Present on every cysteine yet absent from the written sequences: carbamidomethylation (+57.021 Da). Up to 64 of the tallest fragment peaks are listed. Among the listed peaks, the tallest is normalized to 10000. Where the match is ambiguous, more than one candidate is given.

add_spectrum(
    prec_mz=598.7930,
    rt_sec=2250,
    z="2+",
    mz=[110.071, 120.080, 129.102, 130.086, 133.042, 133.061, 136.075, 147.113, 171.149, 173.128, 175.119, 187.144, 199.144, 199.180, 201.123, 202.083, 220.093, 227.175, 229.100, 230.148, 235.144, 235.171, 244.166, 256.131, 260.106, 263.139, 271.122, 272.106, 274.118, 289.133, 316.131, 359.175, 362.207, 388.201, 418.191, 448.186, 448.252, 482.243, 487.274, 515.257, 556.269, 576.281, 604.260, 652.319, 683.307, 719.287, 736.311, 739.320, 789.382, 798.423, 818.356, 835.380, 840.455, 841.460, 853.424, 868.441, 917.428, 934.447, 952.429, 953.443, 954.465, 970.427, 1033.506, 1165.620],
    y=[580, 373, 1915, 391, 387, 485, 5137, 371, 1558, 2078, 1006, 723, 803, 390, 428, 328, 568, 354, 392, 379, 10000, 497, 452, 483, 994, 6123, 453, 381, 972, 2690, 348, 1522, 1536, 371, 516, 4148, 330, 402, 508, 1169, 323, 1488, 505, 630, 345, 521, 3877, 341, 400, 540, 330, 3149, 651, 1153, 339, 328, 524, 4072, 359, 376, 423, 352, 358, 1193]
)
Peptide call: YVVVCKPMSN (99%)
Molecular formula: C52H85N13O15S2; Calculated monoisotopic mass: 1195.5730 Da; Mass error: -1.3 ppm; Matched intensity: 69%; Cleavages seen: 7 of 9; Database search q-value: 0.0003; Protein: Rhodopsin (RHO, P08100); Taxon: Homo sapiens; Measured neutral mass: 1195.571 Da; Order not shown by the fragments: Y1-V2, P7-M8
Explained peaks: a2+ 235.144 | b2+ 263.139 | Y immonium 136.075 | y4+ 448.186 | y8+ 934.447 | y6+ 736.311 | y7+ 835.380 | int. CK 289.133 | int. VV-CO 171.149 | b3+ 362.207 | int. VVC 359.175 | y5+ 576.281 | int. VC 260.106 | int. VV 199.144 | y2+ 220.093 | y8-NH3+ 917.428 | y6-NH3+ 719.287 | y7++ 418.191 | y1+ 133.061 | int. PM 229.100 | C(cam) immonium 133.042 | int. VCK 388.201 | int. PMS 316.131 | y7-NH3+ 818.356 | y2-H2O+ 202.083

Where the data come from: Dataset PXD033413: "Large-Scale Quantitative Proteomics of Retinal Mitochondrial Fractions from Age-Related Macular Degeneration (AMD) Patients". Sample source (organism): Homo sapiens. Recorded for this sample: material: retinal pigment epithelium, organelle-enriched fraction; clinical group: no AMD (Minnesota Grading System stage 1). The digest was prepared with trypsin. Recorded on Orbitrap Fusion Lumos.